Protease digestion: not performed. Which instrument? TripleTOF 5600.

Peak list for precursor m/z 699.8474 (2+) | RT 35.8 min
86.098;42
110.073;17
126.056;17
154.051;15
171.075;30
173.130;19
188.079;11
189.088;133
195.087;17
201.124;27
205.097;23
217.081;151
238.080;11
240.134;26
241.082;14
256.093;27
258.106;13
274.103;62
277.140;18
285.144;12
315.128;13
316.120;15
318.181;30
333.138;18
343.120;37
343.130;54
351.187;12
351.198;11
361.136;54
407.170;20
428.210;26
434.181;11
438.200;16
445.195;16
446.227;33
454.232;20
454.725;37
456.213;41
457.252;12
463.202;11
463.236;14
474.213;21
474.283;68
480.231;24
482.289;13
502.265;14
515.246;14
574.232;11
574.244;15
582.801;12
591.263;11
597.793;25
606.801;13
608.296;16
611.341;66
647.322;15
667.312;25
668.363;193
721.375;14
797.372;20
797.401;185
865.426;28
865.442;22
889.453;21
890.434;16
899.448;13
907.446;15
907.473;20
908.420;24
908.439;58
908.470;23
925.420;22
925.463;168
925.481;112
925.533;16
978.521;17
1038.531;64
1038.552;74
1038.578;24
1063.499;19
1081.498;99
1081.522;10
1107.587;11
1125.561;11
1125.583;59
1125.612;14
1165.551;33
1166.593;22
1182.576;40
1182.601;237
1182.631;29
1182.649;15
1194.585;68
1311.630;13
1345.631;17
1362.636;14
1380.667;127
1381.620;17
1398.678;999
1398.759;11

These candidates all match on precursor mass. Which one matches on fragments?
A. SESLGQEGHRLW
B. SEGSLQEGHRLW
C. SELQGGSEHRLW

Best fit: B

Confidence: confident, 99%
Identified fragments: 1398.678 -> precursor; 1182.601 -> y10; 668.363 -> y5; 797.401 -> y6; 925.463 -> y7; 217.081 -> b2; 189.088 -> a2; 1081.498 -> b10; 1038.552 -> y8; 474.283 -> y3; 1194.585 -> b11; 611.341 -> y4; 274.103 -> b3; 1125.583 -> y9; 908.439 -> y7-NH3; 361.136 -> b4; 86.098 -> imm L/I; 456.213 -> b5-H2O; 454.725 -> y7-NH3++; 343.120 -> b4-H2O; 446.227 -> a5; 318.181 -> y2; 256.093 -> b3-H2O; 201.124 -> int(SL); 597.793 -> b11++; 480.231 -> int(EGHR); 205.097 -> y1; 1166.593 -> a11; 474.213 -> b5; 454.232 -> y7-H2O++; 173.130 -> int(SL-CO); 1063.499 -> b10-H2O; 333.138 -> a4; 195.087 -> int(GH); 110.073 -> imm H; 907.446 -> y7-H2O; 647.322 -> y11-H2O++; 463.236 -> y7++; 1311.630 -> y11; 258.106 -> int(QE); 315.128 -> int(QEG); 582.801 -> y10-H2O++; 351.187 -> int(GHR); 457.252 -> y3-NH3; 463.202 -> b9++